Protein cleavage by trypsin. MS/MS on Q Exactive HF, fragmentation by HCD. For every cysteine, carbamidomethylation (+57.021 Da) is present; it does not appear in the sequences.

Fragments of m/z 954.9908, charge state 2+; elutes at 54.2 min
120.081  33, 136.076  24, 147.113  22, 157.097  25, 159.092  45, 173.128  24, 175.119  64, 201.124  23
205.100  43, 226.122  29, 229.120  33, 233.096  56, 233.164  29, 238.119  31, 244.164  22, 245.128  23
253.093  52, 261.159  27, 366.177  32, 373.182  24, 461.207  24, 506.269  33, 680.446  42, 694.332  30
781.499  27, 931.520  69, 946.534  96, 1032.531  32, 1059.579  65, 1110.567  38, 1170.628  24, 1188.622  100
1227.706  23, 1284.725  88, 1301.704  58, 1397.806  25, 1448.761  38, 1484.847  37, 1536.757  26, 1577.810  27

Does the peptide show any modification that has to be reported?
The answer is no.

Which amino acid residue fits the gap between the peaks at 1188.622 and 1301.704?
For a gap of 113.082, the match is leucine or isoleucine (L/I), with residue mass 113.084.

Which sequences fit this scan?
TMVEFLEQGEATLSVVR
Confidence: high

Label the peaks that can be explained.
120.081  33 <immonium F>, 136.076  24 <?>, 147.113  22 <?>, 157.097  25 <?>, 159.092  45 <?>, 173.128  24 <?>, 175.119  64 <y1>, 201.124  23 <?>
205.100  43 <a2>, 226.122  29 <?>, 229.120  33 <?>, 233.096  56 <b2>, 233.164  29 <?>, 238.119  31 <?>, 244.164  22 <?>, 245.128  23 <?>
253.093  52 <?>, 261.159  27 <?>, 366.177  32 <?>, 373.182  24 <?>, 461.207  24 <b4>, 506.269  33 <?>, 680.446  42 <?>, 694.332  30 <?>
781.499  27 <?>, 931.520  69 <y9>, 946.534  96 <?>, 1032.531  32 <?>, 1059.579  65 <y10>, 1110.567  38 <?>, 1170.628  24 <?>, 1188.622  100 <y11>
1227.706  23 <?>, 1284.725  88 <?>, 1301.704  58 <y12>, 1397.806  25 <?>, 1448.761  38 <y13>, 1484.847  37 <?>, 1536.757  26 <?>, 1577.810  27 <y14>

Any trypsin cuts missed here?
No, none.

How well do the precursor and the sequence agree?
Computed m/z 954.9904, giving +0.4 ppm error.